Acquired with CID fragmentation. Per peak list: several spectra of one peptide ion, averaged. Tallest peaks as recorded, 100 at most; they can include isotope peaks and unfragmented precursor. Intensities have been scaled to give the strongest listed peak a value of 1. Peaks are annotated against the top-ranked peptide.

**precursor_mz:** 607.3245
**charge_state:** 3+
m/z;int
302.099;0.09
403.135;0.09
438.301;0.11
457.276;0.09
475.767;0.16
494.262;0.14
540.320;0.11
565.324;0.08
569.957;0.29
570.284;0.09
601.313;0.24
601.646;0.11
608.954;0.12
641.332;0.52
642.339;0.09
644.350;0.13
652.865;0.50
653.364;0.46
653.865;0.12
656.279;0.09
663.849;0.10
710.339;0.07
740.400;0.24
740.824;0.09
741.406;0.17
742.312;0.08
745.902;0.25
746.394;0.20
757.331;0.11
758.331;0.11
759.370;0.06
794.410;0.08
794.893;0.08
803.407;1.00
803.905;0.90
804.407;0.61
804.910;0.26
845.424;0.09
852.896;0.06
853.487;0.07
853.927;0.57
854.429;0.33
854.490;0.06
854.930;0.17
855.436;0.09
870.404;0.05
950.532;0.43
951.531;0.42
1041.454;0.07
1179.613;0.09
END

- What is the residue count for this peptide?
  Its length is 16 residues.

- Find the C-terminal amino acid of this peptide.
  The residue is arginine (R).

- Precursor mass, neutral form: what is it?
  Result 1818.952 Da; calc: (m/z − 1.00728) × 3.

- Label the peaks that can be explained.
  y4+ 494.262 | y5+ 641.332 | y6+ 740.400 | y7+ 853.487 | y8+ 950.532 | y8++ 475.767 | y11++ 652.865 | y13++ 745.902 | y14++ 803.407 | y15++ 853.927 | b7+ 742.312 | b8+ 870.404 | b11+ 1179.613 | b12++ 663.849 | b14++ 794.893 | y11-NH3++ 644.350 | y14-H2O++ 794.410 | y15-NH3++ 845.424 | precursor-H2O+++ 601.313 | int N(+0.98)GE 302.099 | int TN(+0.98)GE 403.135 | int KPLV 438.301 | int PLVF 457.276 | int PEKPL 565.324 | precursor-H2O+++ isotope 601.646 | y5+ isotope 642.339 | y11++ isotope 653.364 | y11++ 2nd isotope 653.865 | y6+ isotope 741.406 | y13++ isotope 746.394 | y14++ isotope 803.905 | y14++ 2nd isotope 804.407 | y14++ 3rd isotope 804.910 | y15++ isotope 854.429 | y7+ isotope 854.490 | y15++ 2nd isotope 854.930 | y15++ 3rd isotope 855.436 | y8+ isotope 951.531

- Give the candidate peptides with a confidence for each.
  {"LTN(+0.98)GEPEKPLVFYVGR": "99%"}